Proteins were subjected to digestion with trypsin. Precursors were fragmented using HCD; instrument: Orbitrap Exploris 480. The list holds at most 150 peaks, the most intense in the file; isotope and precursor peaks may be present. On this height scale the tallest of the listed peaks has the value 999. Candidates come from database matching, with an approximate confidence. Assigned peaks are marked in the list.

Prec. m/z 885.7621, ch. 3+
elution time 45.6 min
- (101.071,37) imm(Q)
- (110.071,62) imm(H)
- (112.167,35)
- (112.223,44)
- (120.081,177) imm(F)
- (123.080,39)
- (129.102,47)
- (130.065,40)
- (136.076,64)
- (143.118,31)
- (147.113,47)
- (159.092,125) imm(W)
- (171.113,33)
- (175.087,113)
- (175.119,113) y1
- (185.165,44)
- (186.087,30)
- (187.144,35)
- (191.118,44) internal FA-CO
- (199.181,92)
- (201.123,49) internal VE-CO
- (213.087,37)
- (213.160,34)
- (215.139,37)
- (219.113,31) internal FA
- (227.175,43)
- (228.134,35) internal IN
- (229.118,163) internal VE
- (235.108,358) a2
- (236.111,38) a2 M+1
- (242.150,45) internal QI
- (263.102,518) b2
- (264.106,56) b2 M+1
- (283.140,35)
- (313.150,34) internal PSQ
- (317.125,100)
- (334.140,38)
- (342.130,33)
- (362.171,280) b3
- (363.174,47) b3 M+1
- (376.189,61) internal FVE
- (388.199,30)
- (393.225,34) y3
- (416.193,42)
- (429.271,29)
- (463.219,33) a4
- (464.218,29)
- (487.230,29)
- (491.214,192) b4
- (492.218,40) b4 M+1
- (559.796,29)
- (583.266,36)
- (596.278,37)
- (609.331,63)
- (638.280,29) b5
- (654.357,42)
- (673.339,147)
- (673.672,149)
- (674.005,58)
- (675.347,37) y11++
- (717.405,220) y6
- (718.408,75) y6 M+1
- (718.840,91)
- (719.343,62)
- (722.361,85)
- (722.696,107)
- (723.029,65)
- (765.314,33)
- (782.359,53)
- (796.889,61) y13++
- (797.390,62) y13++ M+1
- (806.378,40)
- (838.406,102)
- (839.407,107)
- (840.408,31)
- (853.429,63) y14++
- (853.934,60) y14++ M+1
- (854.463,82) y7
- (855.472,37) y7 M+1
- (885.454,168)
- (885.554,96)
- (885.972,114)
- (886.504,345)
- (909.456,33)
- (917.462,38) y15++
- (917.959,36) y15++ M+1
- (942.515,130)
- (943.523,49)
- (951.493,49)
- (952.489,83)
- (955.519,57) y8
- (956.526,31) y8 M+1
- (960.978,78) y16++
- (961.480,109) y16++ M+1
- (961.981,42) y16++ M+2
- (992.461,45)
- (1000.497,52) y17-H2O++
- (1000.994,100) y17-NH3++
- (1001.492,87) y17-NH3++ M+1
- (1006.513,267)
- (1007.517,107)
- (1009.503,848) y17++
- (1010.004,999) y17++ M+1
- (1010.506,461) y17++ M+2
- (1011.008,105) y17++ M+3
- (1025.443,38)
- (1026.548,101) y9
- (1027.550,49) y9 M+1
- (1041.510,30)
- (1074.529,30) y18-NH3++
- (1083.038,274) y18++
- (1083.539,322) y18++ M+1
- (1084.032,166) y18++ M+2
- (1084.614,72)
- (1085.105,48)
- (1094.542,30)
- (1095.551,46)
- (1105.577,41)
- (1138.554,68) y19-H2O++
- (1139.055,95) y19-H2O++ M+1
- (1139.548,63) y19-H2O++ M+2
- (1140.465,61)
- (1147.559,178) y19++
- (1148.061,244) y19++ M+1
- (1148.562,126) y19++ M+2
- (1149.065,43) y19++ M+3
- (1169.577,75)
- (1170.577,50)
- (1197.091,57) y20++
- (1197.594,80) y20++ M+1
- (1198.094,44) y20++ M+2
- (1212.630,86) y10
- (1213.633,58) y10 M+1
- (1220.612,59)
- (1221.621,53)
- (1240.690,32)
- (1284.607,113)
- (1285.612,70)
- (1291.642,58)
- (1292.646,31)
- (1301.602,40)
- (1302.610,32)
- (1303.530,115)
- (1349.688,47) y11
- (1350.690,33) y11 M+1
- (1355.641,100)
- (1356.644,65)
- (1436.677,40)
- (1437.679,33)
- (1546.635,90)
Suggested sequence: DFVEFPSQINEHWATHPQVFAR [secure]
Calculated mass: 2654.2666 Da | Error: -0.8 ppm | Cleavages seen: 16 of 21 | Measured neutral mass: 2654.264 Da